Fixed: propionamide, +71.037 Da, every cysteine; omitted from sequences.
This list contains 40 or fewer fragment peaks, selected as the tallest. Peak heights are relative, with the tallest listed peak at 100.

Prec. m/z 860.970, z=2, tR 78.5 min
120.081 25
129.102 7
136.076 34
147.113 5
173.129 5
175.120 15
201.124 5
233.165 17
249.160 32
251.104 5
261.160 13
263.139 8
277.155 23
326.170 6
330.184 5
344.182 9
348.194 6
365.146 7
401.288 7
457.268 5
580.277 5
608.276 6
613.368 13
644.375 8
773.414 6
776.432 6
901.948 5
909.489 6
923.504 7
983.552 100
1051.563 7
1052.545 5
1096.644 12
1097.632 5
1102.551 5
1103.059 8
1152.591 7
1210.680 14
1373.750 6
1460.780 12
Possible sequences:
  FLSYNLPLELENLR - 0.99
Monoisotopic mass: 1719.9196 Da; Matched intensity: 62%; Cleavages seen: 8 of 13; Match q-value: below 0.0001; Observed mass: 1719.925 Da; Order not fixed by the main ion series: F1-L2, P7-L8, L10-L13
Labelled peaks: y1 175.120; y5 644.375; y6 773.414; y8 983.552; y9 1096.644; y10 1210.680; y11 1373.750; y12 1460.780; b2 261.160; b3 348.194; b3-H2O 330.184; b5-NH3 608.276; a2 233.165; internal LS-CO 173.129; internal LS 201.124; internal SY 251.104; internal SYN 365.146; imm(F) 120.081; imm(Y) 136.076
Probably co-isolated: LYVTTSLYSAWDKQFYPDLIR, 3+, precursor 860.45. Ions: b2 277.155; y3 401.288; y5 613.368; y6 776.432; y7 923.504; y8 1051.563

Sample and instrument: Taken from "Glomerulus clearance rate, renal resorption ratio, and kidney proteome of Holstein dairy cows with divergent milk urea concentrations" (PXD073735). Sample source (organism): Bos taurus. Conditions of this sample: strain: German Holstein; material: kidney cortex and medulla; medium: total mixed ration, 15% crude protein. Digestion was done with trypsin. Acquisition was done on Q Exactive HF.